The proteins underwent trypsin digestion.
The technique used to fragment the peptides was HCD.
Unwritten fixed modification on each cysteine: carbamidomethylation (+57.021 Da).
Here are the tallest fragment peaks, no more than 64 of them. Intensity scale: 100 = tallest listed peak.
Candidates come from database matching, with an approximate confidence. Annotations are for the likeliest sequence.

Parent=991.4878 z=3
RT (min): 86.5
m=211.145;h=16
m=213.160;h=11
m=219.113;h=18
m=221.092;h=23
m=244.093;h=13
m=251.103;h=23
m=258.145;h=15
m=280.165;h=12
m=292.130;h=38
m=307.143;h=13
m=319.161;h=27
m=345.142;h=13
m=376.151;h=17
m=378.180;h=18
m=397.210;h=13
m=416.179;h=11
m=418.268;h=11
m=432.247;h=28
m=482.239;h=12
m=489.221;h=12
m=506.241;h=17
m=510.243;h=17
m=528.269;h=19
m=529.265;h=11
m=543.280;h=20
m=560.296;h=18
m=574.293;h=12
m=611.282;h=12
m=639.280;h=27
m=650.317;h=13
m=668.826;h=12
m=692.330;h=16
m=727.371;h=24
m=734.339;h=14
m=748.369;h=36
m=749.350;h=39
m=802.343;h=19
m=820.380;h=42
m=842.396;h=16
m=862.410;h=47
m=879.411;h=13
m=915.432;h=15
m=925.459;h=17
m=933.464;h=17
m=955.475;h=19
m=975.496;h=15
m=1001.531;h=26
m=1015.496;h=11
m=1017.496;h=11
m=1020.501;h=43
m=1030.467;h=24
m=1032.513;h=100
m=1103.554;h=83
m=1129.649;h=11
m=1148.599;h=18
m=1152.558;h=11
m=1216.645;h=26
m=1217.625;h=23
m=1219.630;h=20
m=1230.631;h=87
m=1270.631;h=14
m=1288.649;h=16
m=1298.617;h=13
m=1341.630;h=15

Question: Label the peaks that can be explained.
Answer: {"219.113": "AF internal", "221.092": "b(2)", "244.093": "DQ internal", "292.130": "b(3)", "319.161": "y(3)", "345.142": "TDQ internal", "416.179": "TDQA internal", "432.247": "y(4)", "482.239": "a(5)", "510.243": "b(5)", "528.269": "PTLTD internal", "543.280": "y(5)-NH3", "560.296": "y(5)", "611.282": "a(6)", "639.280": "b(6)", "748.369": "y(7)", "802.343": "b(7)", "862.410": "y(8)", "915.432": "b(8)", "975.496": "y(9)", "1015.496": "y(10)-NH3", "1020.501": "y(20)-H2O²⁺", "1030.467": "b(9)", "1032.513": "y(10)", "1103.554": "y(11)", "1216.645": "y(12)", "1270.631": "y(13)-NH3", "1341.630": "b(12)"}

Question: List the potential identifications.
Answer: {"GYAFAEYLDPTLTDQAIAGLNGMQLGDK": 0.99}

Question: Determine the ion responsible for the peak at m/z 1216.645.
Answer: m/z 1216.645 = y(12); the last 12 residues (IAGLNGMQLGDK), charge 1+.